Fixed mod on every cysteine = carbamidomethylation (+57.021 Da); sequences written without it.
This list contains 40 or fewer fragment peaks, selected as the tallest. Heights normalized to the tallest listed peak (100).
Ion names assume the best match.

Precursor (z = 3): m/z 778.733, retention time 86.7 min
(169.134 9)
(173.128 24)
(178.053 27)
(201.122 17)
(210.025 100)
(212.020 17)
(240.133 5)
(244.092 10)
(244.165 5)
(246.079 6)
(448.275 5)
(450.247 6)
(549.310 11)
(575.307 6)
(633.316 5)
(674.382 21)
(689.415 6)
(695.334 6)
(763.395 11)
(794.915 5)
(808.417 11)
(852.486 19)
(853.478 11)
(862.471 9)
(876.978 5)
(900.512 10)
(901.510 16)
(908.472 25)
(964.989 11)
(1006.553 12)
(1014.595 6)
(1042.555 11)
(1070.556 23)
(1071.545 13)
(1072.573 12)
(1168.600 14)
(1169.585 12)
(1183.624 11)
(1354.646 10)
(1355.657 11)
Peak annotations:
695.334	y6
808.417	y7
1070.556	y9
1183.624	y10
794.915	y13^2
908.472	y16^2
1006.553	y9-64
1071.545	y20-18^2
244.092	b3-18
Suggested sequence: SSSGSLGGLYELIYVLDKASM[+15.9949]K [0.90]
PTMs: oxidation on M21; Chemical formula: C103H168N24O35S; Theoretical neutral mass: 2333.1825 Da; Protein's organism: Homo sapiens; Precursor neutral mass: 2333.177 Da; Order not fixed by the main ion series: S1-L6, G7-L9, Y10-L12, Y14-V15, D17-K22

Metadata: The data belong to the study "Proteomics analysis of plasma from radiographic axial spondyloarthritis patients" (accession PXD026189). The sample derives from Homo sapiens. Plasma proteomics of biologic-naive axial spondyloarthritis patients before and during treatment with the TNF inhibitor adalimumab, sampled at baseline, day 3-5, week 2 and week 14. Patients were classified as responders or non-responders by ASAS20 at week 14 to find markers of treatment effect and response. Recorded for this sample: material: depleted plasma; time: baseline; treatment: none (pre-treatment); clinical group: axial spondyloarthritis, responder. Proteins were cut into peptides with trypsin. Instrument for these spectra: Q Exactive HF.